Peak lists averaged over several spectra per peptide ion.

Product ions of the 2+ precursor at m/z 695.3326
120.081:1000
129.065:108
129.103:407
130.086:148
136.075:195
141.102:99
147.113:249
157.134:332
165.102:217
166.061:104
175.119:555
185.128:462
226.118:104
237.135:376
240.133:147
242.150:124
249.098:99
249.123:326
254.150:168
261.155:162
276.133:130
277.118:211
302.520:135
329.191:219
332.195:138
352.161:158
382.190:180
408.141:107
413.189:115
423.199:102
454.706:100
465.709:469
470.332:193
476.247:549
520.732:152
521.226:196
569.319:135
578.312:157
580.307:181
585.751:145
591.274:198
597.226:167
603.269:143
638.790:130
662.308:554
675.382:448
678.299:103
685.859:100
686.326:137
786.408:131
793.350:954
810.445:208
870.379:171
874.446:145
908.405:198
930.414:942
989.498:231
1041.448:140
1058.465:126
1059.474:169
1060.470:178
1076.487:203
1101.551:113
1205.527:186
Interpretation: LAFQHMADTAER (0.99)
Mods: none | Share of listed intensity explained: 50% | Protein match: Uncharacterized protein YecA (yecA, P0AD05) | Position in protein: 78-89 | Order taken from the database: T9-E11
Fragment matches: 120.081 = immonium F; 157.134 = a2; 175.119 = y1; 185.128 = b2; 276.133 = int. FQ; 332.195 = b3; 413.189 = int. FQH; 465.709 = y8++; 476.247 = y4; 520.732 = y9-H2O++; 521.226 = y9-NH3++; 591.274 = y5; 603.269 = y10++; 638.790 = y11++; 662.308 = y6; 686.326 = parent-H2O++; 793.350 = y7; 930.414 = y8; 1041.448 = y9-NH3; 1058.465 = y9; 1205.527 = y10

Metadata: Sample from Escherichia coli. Which fragmentation method? HCD.